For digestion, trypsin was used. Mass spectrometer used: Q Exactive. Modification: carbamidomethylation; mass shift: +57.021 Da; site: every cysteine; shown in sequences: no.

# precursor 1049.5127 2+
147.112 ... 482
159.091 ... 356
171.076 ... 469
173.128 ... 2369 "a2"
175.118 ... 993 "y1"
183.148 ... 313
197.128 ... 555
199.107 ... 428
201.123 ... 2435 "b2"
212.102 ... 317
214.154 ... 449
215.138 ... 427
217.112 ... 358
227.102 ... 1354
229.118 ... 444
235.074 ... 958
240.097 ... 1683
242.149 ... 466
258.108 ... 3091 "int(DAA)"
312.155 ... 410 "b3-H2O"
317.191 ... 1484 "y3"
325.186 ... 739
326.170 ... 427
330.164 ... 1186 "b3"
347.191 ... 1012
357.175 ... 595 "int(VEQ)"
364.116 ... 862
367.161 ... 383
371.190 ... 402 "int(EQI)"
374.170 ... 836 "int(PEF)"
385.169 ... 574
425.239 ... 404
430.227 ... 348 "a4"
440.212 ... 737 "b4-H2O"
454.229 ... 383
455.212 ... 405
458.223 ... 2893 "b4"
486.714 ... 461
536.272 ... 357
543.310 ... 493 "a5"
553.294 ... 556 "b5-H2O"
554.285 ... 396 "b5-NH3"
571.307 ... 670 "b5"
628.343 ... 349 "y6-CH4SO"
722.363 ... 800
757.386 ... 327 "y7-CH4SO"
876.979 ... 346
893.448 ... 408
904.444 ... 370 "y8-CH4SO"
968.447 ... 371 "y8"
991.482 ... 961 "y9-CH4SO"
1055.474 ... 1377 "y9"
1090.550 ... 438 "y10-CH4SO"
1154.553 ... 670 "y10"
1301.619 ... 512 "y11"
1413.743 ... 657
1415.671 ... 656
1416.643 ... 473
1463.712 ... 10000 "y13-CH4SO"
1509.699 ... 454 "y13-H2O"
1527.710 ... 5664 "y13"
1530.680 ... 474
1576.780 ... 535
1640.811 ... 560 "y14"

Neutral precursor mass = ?
2097.011 Da, obtained as 2 × (m/z − 1.00728).

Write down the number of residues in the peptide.
Residues: 18.

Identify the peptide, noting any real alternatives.
TVEQIPEFVSFEM[Oxidation]IDAAR
Chance of being right: 0.99

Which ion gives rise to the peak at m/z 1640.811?
m/z 1640.811 represents y14, namely the last 14 residues (IPEFVSFEMIDAAR), charge 1+.

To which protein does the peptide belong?
Protein FAM162B (fam162b, A3KP48), residues 73 to 90; number of other genes with the same peptide: 1.

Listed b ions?
b2, b3, b4 and b5.

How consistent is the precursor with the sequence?
Compared with the calculated m/z (1049.5117), the error amounts to +0.9 ppm.